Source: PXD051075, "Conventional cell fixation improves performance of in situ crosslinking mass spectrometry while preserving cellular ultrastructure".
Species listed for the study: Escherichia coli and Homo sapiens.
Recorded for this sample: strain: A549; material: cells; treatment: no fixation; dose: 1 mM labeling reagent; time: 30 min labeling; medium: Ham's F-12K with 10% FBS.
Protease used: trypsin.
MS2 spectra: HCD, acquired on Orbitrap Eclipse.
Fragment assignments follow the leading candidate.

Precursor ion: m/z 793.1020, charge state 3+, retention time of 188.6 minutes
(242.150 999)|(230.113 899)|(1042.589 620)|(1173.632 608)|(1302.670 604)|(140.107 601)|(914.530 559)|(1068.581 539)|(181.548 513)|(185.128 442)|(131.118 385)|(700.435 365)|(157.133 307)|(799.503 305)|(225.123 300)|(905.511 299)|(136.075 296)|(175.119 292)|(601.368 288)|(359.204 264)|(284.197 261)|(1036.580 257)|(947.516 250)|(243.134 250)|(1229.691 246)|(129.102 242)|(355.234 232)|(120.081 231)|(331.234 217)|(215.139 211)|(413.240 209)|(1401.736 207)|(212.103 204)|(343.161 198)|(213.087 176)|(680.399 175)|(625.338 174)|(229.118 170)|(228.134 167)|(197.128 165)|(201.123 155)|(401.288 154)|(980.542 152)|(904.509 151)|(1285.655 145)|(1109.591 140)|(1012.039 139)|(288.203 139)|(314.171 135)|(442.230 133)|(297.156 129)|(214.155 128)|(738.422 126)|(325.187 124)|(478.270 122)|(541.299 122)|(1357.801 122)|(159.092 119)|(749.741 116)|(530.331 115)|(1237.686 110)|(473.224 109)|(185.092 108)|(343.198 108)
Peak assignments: y2 331.234, y3 478.270, y4 625.338, y5 738.422, y7 980.542, y8 1109.591, y9 1237.686, y15++ 947.516, y16++ 1012.039, y17++ 1068.581, b2 242.150, b3 355.234, y1-H2O 129.102, y11-CH4SO 1357.801, y17-CH4SO++ 1036.580, b2-NH3 225.123, a2 214.155, int(IEA) 314.171, int(LETE) 473.224, imm F 120.081
Proposed peptides:
#1 LQLETEIEALKEELLFM(+15.99)K(+56.03)K [90%]
Calculated monoisotopic mass: 2376.2862 Da
Precursor mass error: -0.9 ppm
Matched intensity: 28%
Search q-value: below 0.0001
Protein match: Keratin, type I cytoskeletal 18 (KRT18, P05783)
Taxon: Homo sapiens